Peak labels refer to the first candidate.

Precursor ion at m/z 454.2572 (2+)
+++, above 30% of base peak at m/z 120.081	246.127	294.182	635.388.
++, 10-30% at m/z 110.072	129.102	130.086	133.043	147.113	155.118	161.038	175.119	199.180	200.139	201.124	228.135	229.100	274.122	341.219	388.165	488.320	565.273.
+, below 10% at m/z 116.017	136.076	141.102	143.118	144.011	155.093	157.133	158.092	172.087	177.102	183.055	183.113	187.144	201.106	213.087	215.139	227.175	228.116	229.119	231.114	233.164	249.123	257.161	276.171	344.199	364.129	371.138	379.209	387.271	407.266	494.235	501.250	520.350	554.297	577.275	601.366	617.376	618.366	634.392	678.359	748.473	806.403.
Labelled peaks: 147.113 -> y1+ +K, 294.182 -> y2+ +F, 407.266 -> y3+ +I, 520.350 -> y4+ +I, 634.392 -> y5+ +N, 274.122 -> b2+ +C(+57.02)L, 388.165 -> b3+ +N, 501.250 -> b4+ +I, 129.102 -> y1-H2O+, 130.086 -> y1-NH3+, 276.171 -> y2-H2O+, 371.138 -> b3-NH3+, 133.043 -> a1+, 246.127 -> a2+, 199.180 -> int II-CO, 200.139 -> int LN-CO, 227.175 -> int II, 228.135 -> int LN, 341.219 -> int LNI, 120.081 -> Imm-F
Assignment: C(+57.02)LNIIFK
Confidence: confident
Other possibilities: none
Modified residues: carbamidomethylation on C1
Calculated monoisotopic mass: 906.4997 Da
Precursor error: +0.2 ppm
Cleavages seen: 5 of 6
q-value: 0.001
Neutral mass: 906.500 Da

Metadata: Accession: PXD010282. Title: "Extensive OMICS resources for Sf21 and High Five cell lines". Species listed for the study: Spodoptera frugiperda and Trichoplusia ni. The digesting enzyme was trypsin. Fragment peaks have been charge-reduced to 1+ wherever their charge could be determined.